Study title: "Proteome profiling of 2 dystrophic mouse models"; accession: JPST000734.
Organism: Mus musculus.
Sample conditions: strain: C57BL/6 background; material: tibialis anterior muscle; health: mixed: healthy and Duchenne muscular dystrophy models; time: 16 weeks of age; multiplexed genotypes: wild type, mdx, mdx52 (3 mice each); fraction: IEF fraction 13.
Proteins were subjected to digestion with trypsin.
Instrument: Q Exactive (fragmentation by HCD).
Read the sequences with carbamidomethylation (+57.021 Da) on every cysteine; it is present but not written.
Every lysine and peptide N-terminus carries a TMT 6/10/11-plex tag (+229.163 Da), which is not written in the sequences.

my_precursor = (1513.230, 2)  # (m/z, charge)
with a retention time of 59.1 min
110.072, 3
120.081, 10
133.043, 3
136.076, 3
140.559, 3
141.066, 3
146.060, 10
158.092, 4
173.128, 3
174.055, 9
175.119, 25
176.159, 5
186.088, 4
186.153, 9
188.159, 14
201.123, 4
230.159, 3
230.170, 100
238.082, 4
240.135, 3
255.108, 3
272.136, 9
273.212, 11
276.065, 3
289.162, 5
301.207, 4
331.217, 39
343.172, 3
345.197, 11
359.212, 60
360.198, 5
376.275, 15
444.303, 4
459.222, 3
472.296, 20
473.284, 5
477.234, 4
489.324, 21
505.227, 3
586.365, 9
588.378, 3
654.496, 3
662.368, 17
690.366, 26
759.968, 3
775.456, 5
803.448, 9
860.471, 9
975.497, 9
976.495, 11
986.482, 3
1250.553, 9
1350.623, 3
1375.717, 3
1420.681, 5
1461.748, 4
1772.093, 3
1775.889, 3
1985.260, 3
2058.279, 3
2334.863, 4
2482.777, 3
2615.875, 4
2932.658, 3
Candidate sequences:
1. ELW[Dioxidation]LGDCDVTNSGCSSLANVLLANR, 90%
Calculated monoisotopic mass: 3024.4484 Da
Bonds covered: 13 of 24
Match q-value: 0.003
Species: Mus musculus
Neutral mass: 3024.445 Da
Residues the ladder does not order: C7-D8, V9-N11, S12-V20
Fragment annotation:
230.17,intact tag
359.21,b1
331.22,a1
690.37,b3
175.12,y1
472.30,b2
662.37,a3
1250.55,b8
586.37,y5
272.14,y2-NH3
860.47,b5
975.50,b6
803.45,b4
360.20,y3
775.46,a4
289.16,y2
473.28,y4
186.09,int AN
201.12,int VT
1461.75,y14
158.09,y1-NH3
444.30,a2
173.13,int VT-CO
343.17,y3-NH3
276.07,int DC
133.04,Imm-C(cam)